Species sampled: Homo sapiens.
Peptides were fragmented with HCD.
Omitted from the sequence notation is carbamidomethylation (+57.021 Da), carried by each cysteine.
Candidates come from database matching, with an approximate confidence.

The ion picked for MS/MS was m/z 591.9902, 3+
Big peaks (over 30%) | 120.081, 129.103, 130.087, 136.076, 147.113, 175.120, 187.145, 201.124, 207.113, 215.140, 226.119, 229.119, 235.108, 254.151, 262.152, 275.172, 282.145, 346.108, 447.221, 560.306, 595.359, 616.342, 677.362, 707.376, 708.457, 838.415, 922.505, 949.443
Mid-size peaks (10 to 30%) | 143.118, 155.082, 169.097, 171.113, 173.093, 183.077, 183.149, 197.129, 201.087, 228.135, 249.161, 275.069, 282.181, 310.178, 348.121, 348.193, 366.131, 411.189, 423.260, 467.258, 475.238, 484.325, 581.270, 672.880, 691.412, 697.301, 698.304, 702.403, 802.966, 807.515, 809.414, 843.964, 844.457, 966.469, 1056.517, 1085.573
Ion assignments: 147.11: y1 | 275.17: y3 | 447.22: y5 | 560.31: y6 | 707.38: y7 | 838.42: y8 | 966.47: y9 | 595.36: b6 | 807.52: b8 | 129.10: y1-H2O | 130.09: y1-NH3 | 201.12: y2-NH3 | 949.44: y9-NH3 | 691.41: b7-NH3 | 226.12: int(AGP) | 120.08: imm(F)
Proposed peptide: KLAGPQLVQMFIGDGAK isolated at M+1 (50%); else KLAGPQLVQ(+0.98)MFIGDGAK (40%)
Protein: 26S proteasome regulatory subunit 6A (PSMC3, P17980) | Protein's organism: Homo sapiens | Measured neutral mass: 1772.949 Da (M+1 peak)